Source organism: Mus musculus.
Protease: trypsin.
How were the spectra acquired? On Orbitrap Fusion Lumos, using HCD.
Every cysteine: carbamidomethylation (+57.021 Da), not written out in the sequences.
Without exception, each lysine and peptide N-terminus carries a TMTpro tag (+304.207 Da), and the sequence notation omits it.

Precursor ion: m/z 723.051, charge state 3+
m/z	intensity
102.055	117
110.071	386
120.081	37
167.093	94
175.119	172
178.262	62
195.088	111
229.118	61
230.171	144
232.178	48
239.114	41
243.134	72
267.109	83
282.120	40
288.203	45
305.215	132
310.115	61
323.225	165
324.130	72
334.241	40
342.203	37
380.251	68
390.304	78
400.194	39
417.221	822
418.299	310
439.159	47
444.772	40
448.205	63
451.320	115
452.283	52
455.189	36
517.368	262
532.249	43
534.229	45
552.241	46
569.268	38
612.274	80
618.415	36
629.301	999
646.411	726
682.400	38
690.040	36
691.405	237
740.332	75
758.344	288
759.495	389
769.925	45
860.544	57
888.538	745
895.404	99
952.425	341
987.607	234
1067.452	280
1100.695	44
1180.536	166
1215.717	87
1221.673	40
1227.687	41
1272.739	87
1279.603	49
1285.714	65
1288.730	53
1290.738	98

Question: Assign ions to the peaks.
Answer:
- 175.12: y1 +R
- 417.22: y4 +GGQ
- 532.25: y5 +D
- 629.30: y6 +P
- 758.34: y7 +E
- 895.40: y8 +H
- 448.21: y8(2+)
- 952.43: y9 +G
- 1067.45: y10 +D
- 534.23: y10(2+)
- 1180.54: y11 +L
- 1279.60: y12 +V
- 418.30: b1 +L
- 517.37: b2 +V
- 646.41: b3 +E
- 759.50: b4 +L
- 888.54: b5 +E
- 987.61: b6 +V
- 1100.70: b7 +L
- 1215.72: b8 +D
- 1272.74: b9 +G
- 769.93: b11(2+) +HE
- 400.19: y4-NH3
- 612.27: y6-NH3
- 740.33: y7-H2O
- 390.30: a1
- 618.42: a3
- 860.54: a5
- 167.09: internal GH-CO
- 195.09: internal GH
- 229.12: internal VE
- 239.11: internal HE-CO
- 243.13: internal EL
- 267.11: internal HE
- 310.12: internal DGH
- 324.13: internal GHE
- 342.20: internal VEL
- 439.16: internal DGHE
- 455.19: internal PDGGQ
- 102.06: immonium E
- 110.07: immonium H
- 305.22: tag ion

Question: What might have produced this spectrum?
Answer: LVELEVLDGHEPDGGQR
Assignment confidence: very high, 99%

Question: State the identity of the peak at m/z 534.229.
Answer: The peak at m/z 534.229 comes from y10(2+), that is, the last 10 residues (DGHEPDGGQR), charge 2+.

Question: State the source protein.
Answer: Acyl-coenzyme A thioesterase 2, mitochondrial (Acot2, Q9QYR9), residues 144 to 160.

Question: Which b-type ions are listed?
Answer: b1, b2, b3, b4, b5, b6, b7, b8, b9 and b11.